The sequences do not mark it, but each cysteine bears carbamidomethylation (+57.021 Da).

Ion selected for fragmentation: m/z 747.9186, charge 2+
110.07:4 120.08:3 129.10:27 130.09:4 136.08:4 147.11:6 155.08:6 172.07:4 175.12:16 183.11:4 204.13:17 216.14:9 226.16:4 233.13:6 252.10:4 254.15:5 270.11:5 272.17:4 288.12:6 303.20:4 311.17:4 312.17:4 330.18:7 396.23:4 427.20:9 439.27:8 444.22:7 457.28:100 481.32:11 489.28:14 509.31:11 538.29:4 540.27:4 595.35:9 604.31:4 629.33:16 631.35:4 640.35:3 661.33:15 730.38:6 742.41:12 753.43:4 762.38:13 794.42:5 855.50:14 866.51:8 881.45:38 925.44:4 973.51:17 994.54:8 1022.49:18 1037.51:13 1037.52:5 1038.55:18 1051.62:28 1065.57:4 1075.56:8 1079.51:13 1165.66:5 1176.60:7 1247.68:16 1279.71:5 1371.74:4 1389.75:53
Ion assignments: 147.11 y1+, 204.13 y2+, 303.20 y3+, 457.28 y5+, 629.33 y7+, 742.41 y8+, 855.50 y9+, 1051.62 y11+, 1165.66 y12+, 1279.71 y13+, 216.14 b2+, 330.18 b3+, 444.22 b4+, 640.35 b6+, 753.43 b7+, 866.51 b8+, 1038.55 b10+, 129.10 y1-H2O+, 130.09 y1-NH3+, 631.35 y13-H2O++, 312.17 b3-H2O+, 427.20 b4-NH3+, 155.08 PG internal, 254.15 PGV internal, 270.11 GDP internal, 311.17 NPV internal, 595.35 PVLLGD internal
Candidate: SKNNPVLLGDPGVGK
How sure: secure
Other candidates: -
Modifications: none | Precursor mass error: +1.6 ppm | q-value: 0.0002 | Precursor neutral mass: 1493.823 Da

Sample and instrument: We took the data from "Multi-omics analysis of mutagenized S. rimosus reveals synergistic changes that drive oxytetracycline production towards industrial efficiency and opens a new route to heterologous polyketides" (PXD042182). The origin of the sample is Streptomyces rimosus subsp. rimosus. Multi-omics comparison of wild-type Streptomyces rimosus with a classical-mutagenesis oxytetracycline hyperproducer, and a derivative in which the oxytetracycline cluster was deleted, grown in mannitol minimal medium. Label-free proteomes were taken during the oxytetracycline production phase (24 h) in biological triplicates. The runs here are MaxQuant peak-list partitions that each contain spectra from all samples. The sample: material: cells. Digestion: trypsin. Mass spectrometer: Q Exactive HF. Note that fragments of known charge are reported as if singly charged.